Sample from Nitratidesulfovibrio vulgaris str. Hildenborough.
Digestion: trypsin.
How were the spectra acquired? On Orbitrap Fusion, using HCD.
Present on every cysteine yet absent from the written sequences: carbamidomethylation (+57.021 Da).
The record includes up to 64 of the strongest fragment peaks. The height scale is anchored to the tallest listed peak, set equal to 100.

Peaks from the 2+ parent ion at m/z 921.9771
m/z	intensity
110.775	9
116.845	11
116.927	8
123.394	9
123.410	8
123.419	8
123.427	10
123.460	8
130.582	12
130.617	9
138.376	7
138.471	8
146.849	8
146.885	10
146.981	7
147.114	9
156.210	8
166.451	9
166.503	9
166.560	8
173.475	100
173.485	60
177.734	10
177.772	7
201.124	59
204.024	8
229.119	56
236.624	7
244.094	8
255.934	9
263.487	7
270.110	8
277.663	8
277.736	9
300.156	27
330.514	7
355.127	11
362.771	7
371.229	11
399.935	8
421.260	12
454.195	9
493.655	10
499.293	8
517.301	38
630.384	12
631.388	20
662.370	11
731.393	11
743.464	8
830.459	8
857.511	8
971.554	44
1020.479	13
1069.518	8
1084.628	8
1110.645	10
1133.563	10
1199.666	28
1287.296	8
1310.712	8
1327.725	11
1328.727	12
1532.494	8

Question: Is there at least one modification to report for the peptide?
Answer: No reportable modification.

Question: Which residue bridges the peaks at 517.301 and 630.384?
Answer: Taking the difference yields 113.083, in agreement with leucine or isoleucine (L/I), residue mass 113.084.

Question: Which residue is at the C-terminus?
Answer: Residue: lysine (K).

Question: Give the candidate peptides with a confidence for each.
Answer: DIASEQDINNLIQELK [99%]

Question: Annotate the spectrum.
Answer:
147.114 y1
517.301 y4
630.384 y5
743.464 y6
857.511 y7
971.554 y8
1199.666 y10
1327.725 y11
229.119 b2
300.156 b3
371.229 y3-H2O
499.293 y4-H2O
201.124 a2
1328.727 y11 iso1

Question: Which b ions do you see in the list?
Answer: b2 and b3.

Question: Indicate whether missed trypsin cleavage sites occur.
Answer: No missed sites.

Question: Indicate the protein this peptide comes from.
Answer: Response receiver domain-containing protein (DVU_1748, Q72B88), residues 280 to 295.

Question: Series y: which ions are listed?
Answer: y1, y4, y5, y6, y7, y8, y10 and y11.